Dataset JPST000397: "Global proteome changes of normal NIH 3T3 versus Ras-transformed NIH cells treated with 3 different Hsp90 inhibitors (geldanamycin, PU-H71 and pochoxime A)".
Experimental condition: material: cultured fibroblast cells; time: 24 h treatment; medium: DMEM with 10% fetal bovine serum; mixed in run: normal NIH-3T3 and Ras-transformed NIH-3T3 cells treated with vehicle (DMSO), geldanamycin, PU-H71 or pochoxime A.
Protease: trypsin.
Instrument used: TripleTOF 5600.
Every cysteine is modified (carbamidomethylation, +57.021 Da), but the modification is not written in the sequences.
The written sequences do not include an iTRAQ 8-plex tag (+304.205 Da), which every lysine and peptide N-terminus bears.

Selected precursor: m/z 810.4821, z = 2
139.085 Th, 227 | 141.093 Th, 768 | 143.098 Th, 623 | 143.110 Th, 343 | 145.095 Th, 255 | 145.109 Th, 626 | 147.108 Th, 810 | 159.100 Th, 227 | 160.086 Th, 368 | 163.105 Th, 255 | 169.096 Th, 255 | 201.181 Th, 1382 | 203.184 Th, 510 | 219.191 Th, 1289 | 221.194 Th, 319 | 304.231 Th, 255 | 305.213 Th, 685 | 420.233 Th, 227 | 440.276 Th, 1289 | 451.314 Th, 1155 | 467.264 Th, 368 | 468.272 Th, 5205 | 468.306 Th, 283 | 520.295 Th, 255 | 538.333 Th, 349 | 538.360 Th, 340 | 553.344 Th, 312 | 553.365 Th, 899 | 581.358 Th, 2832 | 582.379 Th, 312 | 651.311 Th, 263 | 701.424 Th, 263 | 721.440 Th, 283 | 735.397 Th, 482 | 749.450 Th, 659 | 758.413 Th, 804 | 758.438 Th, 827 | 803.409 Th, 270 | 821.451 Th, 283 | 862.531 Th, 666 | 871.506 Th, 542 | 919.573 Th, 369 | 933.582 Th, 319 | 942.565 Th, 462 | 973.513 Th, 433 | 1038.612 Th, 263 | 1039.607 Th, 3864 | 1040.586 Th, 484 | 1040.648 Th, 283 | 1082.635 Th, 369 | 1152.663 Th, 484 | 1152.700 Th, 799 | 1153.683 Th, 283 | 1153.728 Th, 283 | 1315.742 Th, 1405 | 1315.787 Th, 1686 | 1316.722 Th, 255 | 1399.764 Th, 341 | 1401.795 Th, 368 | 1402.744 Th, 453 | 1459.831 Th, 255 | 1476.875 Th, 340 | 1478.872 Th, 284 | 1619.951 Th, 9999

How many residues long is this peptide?
It contains 9 residues.

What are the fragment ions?
451.314 is y1, 538.360 is y2, 701.424 is y3, 758.438 is y4, 871.506 is y5, 942.565 is y6, 1039.607 is y7, 1152.700 is y8, 468.272 is b1, 581.358 is b2, 749.450 is b4, 862.531 is b5, 919.573 is b6, 1082.635 is b7, 440.276 is a1, 553.365 is a2, 305.213 is tag ion

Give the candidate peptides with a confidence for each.
YLPALGYSK
Match confidence: 0.99

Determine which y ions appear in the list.
y1, y2, y3, y4, y5, y6, y7 and y8.

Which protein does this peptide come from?
Tyrosine--tRNA ligase, cytoplasmic (Yars1, Q91WQ3), residues 198 to 206.

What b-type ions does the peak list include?
b1, b2, b4, b5, b6 and b7.

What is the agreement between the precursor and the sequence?
The deviation from the calculated m/z of 810.4845 is -2.9 ppm.